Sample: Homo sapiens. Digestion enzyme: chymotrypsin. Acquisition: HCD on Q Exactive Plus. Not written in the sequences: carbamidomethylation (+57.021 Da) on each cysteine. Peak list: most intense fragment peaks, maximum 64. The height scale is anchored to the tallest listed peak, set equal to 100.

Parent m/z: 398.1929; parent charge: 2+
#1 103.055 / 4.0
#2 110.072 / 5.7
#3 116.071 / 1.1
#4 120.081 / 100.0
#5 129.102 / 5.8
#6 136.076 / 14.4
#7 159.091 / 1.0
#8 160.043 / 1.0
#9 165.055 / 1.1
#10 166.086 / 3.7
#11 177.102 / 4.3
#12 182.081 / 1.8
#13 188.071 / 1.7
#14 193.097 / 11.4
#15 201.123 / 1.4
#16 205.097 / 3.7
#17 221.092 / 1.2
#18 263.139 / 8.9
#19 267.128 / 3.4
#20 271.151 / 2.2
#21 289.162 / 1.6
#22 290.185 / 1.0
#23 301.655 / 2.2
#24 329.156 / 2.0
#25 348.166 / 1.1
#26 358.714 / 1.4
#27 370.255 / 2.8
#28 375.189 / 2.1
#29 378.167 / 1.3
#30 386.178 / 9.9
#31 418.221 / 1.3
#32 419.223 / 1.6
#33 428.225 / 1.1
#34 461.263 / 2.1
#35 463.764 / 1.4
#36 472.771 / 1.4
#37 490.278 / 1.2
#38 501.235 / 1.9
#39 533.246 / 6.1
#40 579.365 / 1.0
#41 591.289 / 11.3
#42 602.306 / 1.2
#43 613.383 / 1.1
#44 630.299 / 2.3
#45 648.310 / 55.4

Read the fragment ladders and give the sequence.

In neutral form, the 2+ precursor at m/z 398.1929 has a mass of 794.371 Da.

y series, reading in from the C-terminus, initial value water plus a proton (19.018):
y1 166.086: +147.068 = F
y2 263.139: +97.053 = P
y3 378.167: +115.028 = D
y5 591.289: +213.122 = maybe G + R, or N + V; order not shown
y6 648.310: +57.021 = G
Delta (MH+ - last y): 147.07 = F

b ladder as read from the N-terminus, with a proton (1.007) as the base:
b2 205.097: +204.090 = maybe F + G; order not shown
b4 418.221: +213.124 = maybe G + R, or N + V; order not shown
b5 533.246: +115.025 = D
b6 630.299: +97.053 = P
MH+ minus water minus the last b ion: 147.07 = F

Partial sequence: FG[gap 213.124]DPF.

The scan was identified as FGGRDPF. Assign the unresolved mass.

The gap of 213.124 is GR, calculated 213.123.
The peptide's calculated mass is 794.371 Da.

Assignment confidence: confident, 99%
Peak assignments: 120.081 = imm. F, 166.086 = y1, 177.102 = a2, 205.097 = b2, 263.139 = y2, 267.128 = b5++, 271.151 = int(GGR), 329.156 = int(GRD), 378.167 = y3, 386.178 = int(GGRD), 418.221 = b4, 533.246 = b5, 591.289 = y5, 602.306 = a6, 630.299 = b6, 648.310 = y6